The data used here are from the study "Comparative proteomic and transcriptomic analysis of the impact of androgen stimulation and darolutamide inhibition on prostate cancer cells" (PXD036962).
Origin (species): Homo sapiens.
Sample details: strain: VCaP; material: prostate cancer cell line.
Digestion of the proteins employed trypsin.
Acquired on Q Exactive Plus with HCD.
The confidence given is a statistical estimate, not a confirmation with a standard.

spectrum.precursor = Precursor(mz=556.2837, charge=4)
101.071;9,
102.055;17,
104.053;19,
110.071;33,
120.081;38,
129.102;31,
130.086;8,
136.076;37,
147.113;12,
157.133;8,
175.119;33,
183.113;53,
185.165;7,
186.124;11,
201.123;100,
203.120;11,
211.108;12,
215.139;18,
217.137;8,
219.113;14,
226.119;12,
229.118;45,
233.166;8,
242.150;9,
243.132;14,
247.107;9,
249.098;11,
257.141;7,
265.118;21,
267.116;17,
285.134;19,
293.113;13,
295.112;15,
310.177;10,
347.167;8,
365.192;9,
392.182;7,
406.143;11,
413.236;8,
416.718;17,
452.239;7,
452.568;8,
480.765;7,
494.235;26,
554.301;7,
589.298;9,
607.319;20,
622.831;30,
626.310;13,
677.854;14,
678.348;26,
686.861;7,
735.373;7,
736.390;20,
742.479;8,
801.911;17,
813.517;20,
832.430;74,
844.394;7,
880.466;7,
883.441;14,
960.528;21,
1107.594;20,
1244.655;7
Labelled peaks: y1 +R (175.119), y3 +GD (347.167), y4 +F (494.235), y5 +I (607.319), y6 +Q (735.373), y7 +P (832.430), y7^2 (416.718), y8 +K (960.528), y8^2 (480.765), y9 +F (1107.594), y9^2 (554.301), y10 +H (1244.655), y10^2 (622.831), y11^2 +Q (686.861), y12^2 +V (736.390), y13^2 +M (801.911), y14^2 +Y (883.441), y14^3 (589.298), b2 +EV (229.118), y11-H2O^2 (677.854), y11-NH3^2 (678.348), b2-H2O (211.108), b3-H2O (310.177), a1 (102.055), a2 (201.123), int(PQ) (226.119), int(QI) (242.150), int(HF-CO) (257.141), int(EY-CO) (265.118), int(YM-CO) (267.116), int(HF) (285.134), int(EY) (293.113), int(YM) (295.112), int(VQH) (365.192), int(VEY) (392.182), imm Q (101.071), imm M (104.053), imm H (110.071), imm F (120.081), imm Y (136.076)
Interpretation: EVVEYMVQHFKPQIFGDR
Estimated probability: 0.99
Theoretical neutral mass: 2221.0990 Da | Precursor error: +3.0 ppm | Intensity explained: 73% | Source protein: Protein argonaute-1 (AGO1, Q9UL18) | Residues: 71-88 | Taxon: Homo sapiens | Neutral mass: 2221.106 Da